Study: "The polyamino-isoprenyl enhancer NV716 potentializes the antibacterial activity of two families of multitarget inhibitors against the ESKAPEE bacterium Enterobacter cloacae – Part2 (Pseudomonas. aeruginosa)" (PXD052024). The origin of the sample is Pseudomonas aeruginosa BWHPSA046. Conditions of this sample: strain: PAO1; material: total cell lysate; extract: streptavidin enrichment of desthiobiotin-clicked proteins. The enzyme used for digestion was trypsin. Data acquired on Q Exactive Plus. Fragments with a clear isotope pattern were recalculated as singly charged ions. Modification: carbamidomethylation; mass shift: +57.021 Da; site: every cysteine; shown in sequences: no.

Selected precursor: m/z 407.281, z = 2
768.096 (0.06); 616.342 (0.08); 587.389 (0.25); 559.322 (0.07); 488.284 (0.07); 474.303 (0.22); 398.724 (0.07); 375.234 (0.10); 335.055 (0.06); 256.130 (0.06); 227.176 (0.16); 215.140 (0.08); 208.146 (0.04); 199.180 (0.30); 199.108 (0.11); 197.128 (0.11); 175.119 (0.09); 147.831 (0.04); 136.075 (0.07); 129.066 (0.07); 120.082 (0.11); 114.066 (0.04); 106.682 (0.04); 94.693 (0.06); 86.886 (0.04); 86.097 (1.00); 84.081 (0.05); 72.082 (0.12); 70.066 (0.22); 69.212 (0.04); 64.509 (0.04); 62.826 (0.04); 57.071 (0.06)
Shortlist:
1. LLLVVTR (0.95)
Explained intensity: 56%
Bond coverage: 4 of 6
Neutral mass: 812.547 Da
Residues whose order the peaks leave open: V5-T6
Identified fragments:
* 175.119 = y1
* 375.234 = y3
* 474.303 = y4
* 587.389 = y5
* 227.176 = b2
* 199.180 = a2
* 72.082 = imm V
* 86.097 = imm L/I